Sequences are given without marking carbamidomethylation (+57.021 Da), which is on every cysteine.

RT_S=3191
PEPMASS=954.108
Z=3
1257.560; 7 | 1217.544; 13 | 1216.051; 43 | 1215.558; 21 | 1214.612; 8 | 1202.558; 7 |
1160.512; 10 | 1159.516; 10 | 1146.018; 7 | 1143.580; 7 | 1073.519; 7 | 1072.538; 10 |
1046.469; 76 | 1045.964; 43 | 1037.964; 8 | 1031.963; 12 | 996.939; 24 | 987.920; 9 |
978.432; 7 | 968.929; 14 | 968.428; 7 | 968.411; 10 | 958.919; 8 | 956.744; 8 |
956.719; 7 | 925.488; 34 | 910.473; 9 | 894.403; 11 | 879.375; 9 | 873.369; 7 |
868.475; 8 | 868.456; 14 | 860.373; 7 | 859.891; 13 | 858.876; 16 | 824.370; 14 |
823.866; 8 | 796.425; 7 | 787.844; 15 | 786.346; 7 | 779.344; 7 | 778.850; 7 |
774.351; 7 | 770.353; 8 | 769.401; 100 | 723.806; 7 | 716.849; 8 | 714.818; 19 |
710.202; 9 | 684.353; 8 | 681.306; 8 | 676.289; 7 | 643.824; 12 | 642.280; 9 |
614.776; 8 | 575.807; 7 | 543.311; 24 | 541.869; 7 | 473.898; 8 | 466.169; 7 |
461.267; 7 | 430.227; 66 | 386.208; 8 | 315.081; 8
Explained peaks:
430.227  y4+
543.311  y5+
614.776  b11++
714.818  b13++
716.849  y14++
769.401  y7+
779.344  b14-H2O++
823.866  b15++
824.370  b15++ 13C
868.475  y8+
925.488  y9+
968.428  b18++
968.929  b18++ 13C
987.920  b19-H2O++
996.939  b19++
1037.964  b20-NH3++
1046.469  b20++
1072.538  y10+
1143.580  y11+
1159.516  b22++
1214.612  y12+
1216.051  b23++
Putative peptide: TPHCFLTDQGAAQ[Deamidated]FAAAM[Oxidation]GVPEIPGEK
Estimated probability: 0.75
Next best: TPHCFLTDQ[Deamidated]GAAQFAAAM[Oxidation]GVPEIPGEK (0.10)
The site of the modification is ambiguous.
Precursor neutral mass: 2859.302 Da

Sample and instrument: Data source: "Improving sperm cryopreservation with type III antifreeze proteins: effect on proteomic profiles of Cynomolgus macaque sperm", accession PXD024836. Conditions of this sample: organism: Macaca fascicularis; material: sperm. Proteolysis: trypsin. These spectra were measured on timsTOF Pro.